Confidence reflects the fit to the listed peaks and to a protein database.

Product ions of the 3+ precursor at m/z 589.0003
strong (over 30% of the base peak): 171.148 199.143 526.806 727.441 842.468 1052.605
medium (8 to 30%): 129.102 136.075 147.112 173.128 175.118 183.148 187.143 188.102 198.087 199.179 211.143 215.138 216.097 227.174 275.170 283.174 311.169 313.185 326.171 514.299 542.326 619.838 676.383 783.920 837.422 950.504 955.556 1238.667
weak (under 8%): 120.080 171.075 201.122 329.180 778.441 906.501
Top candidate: VVNTLGEPIDGKGPIGAK [99%]
Mods: none
Chemical formula: C78H133N21O25
Calculated mass: 1763.9781 Da
Precursor error: +0.5 ppm
Intensity explained: 83%
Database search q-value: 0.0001
From protein: ATP synthase subunit alpha (atpA, Q9KNH3)
Protein positions: 107-124
Organism: Vibrio cholerae
Precursor neutral mass: 1763.979 Da
Order taken from the database: G6-E7, G11-K12, G13-I15, G16-A17
Assignments:
129.102 → y1-H2O
147.112 → y1
171.148 → a2
183.148 → internal PI-CO
187.143 → internal TL-CO
188.102 → internal NT-CO
198.087 → internal NT-H2O
199.143 → b2
201.122 → y2-NH3
211.143 → internal PI
215.138 → internal TL
216.097 → internal NT
275.170 → y3
283.174 → internal KGP
311.169 → internal NTL-H2O
313.185 → b3
326.171 → internal PID
329.180 → internal NTL
526.806 → y11 2+
542.326 → y6
619.838 → y13 2+
676.383 → y14 2+
727.441 → y8
783.920 → y16 2+
842.468 → y9
955.556 → y10
1052.605 → y11
1238.667 → y13

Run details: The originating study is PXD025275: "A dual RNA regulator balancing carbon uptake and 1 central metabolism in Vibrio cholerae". Sampled organism(s): Vibrio cholerae O1 biovar El Tor str. N16961. Recorded for this sample: material: cell lysate immunoprecipitate; genotype: wild type with SPA-tagged vcdP over-expression plasmid; treatment: anti-FLAG pull-down; medium: LB; time: mid-log phase. The digesting enzyme was trypsin. The peptide ions were fragmented by HCD; the mass spectrometer was Q Exactive Plus.